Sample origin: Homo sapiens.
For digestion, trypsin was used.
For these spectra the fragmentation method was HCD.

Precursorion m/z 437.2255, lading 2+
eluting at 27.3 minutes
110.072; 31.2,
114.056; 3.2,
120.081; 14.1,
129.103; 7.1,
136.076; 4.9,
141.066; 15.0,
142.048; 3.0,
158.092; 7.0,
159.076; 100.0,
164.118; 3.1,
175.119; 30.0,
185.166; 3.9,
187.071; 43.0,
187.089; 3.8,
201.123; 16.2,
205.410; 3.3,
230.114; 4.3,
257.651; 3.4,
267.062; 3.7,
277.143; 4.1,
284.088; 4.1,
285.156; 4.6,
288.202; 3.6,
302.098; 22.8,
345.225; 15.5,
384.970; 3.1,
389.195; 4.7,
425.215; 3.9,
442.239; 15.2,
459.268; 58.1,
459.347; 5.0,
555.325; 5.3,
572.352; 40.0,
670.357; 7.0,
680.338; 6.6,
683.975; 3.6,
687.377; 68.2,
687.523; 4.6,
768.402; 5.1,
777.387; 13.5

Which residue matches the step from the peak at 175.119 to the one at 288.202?
That is a gap of 113.083, so it matches leucine or isoleucine (L/I) (residue mass 113.084).

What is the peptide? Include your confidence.
DADINGLR
Posterior probability: 0.99

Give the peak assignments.
158.092 is y1-NH3, 159.076 is a2, 175.119 is y1, 187.071 is b2, 284.088 is b3-H2O, 285.156 is ING internal, 288.202 is y2, 302.098 is b3, 345.225 is y3, 442.239 is y4-NH3, 459.268 is y4, 555.325 is y5-NH3, 572.352 is y5, 670.357 is y6-NH3, 687.377 is y6

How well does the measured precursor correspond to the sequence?
Theoretical m/z = 437.2249, thus error = +1.4 ppm.

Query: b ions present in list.
b2 and b3.

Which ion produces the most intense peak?
Assignment for m/z 159.076: a2, i.e. the first 2 residues (DA), charge 1+, minus CO.